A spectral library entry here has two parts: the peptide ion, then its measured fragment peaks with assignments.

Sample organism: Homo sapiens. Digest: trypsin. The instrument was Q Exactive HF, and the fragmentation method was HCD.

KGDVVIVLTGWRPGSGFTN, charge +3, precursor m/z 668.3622
143.117;18, 147.112;38
159.091;31 (imm(W)), 159.112;11
175.118;50, 183.149;10
185.128;19, 185.164;30 (internal-VI-CO)
187.107;10, 197.127;20 (internal-LT-H2O)
199.071;11, 199.180;10
200.138;11, 201.123;15
213.158;24 (internal-VI), 215.137;10 (internal-LT)
216.097;27 (y2-H2O), 217.081;29 (y2-NH3)
234.108;48 (y2), 244.165;29
283.140;9 (b3-H2O), 288.203;11
301.149;22 (b3), 359.027;32
371.192;10 (internal-GDVV), 382.208;10 (b4-H2O)
400.217;40 (b4), 471.292;21 (a5)
487.263;32, 499.286;45 (b5)
570.299;11, 584.377;27 (a6)
612.369;98 (b6), 634.315;10
638.291;20, 662.887;32 (b12 2+)
679.305;34 (y7), 711.437;100 (b7)
811.948;33 (b16 2+), 817.405;18
824.517;24 (b8), 825.534;17
835.402;11 (y8), 848.428;10
871.498;31, 871.985;20
885.483;23 (b17 2+), 918.458;11
925.560;9 (b9), 936.008;11 (b18 2+)
946.435;11, 947.462;10
1047.489;20, 1054.587;9
1060.506;22, 1061.483;26 (y10-NH3)
1078.502;30 (y10), 1130.598;11
1161.566;9, 1162.546;17
1179.544;26 (y11), 1232.647;10
1243.695;9, 1324.776;10 (b12)
Estimated probability: 99%